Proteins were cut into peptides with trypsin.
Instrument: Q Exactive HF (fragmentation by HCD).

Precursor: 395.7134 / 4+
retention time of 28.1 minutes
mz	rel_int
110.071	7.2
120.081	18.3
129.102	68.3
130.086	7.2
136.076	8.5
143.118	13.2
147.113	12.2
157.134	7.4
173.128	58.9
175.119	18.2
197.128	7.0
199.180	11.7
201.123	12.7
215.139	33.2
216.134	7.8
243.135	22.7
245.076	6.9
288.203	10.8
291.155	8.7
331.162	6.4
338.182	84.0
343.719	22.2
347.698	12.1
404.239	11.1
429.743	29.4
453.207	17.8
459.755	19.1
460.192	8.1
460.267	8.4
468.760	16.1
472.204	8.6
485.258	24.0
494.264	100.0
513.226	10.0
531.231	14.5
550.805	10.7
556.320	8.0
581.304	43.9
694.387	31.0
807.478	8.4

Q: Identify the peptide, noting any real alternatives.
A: SKDEALEIIKDYR (0.99)

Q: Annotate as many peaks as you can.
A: 136.076 (imm Y) | 175.119 (y1) | 216.134 (b2) | 291.155 (y4++) | 331.162 (b3) | 338.182 (y2) | 347.698 (y5++) | 404.239 (y6++) | 453.207 (y3) | 459.755 (y7-H2O++) | 468.760 (y7++) | 513.226 (b5-H2O) | 581.304 (y4) | 694.387 (y5) | 807.478 (y6)

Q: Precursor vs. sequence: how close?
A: Theoretical m/z = 395.7136, thus error = -0.5 ppm.